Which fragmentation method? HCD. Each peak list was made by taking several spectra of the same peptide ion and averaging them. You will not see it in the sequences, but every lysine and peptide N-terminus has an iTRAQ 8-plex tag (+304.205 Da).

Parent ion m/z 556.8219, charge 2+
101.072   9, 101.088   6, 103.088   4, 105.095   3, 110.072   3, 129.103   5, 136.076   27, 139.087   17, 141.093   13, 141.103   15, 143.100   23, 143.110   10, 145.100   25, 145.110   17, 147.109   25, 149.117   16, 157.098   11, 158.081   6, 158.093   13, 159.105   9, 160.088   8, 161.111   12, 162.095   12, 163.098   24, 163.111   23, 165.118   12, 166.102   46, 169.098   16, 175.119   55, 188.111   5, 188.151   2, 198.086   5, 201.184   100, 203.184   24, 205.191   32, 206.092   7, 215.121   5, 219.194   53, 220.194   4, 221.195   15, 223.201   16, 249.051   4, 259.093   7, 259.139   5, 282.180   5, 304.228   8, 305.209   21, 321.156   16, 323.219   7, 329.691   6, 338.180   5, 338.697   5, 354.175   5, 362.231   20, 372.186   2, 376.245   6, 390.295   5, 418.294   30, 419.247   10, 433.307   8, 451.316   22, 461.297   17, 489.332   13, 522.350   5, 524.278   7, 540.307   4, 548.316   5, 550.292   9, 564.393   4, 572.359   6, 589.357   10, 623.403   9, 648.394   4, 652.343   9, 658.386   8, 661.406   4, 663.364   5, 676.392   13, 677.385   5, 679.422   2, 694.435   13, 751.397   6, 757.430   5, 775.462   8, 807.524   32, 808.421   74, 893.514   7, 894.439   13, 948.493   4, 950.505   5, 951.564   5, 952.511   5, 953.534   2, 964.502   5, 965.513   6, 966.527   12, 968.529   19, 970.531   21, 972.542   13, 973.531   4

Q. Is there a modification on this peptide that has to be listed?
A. No, none to report.

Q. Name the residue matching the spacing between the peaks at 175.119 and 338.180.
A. The gap comes to 163.061. The residue that fits is tyrosine (Y), residue mass 163.063.

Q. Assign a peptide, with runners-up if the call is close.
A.
  GVQSVYR - confident

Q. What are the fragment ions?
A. [(101.072, "Q immonium"), (136.076, "Y immonium"), (158.093, "y1-NH3"), (175.119, "y1"), (305.209, "tag ion"), (321.156, "y2-NH3"), (338.180, "y2"), (362.231, "b1"), (433.307, "a2"), (461.297, "b2"), (524.278, "y4"), (548.316, "precursor-NH3^2+"), (589.357, "b3"), (648.394, "a4"), (652.343, "y5"), (658.386, "b4-H2O"), (676.392, "b4"), (677.385, "b4 isotope"), (751.397, "y6"), (757.430, "b5-H2O"), (775.462, "b5")]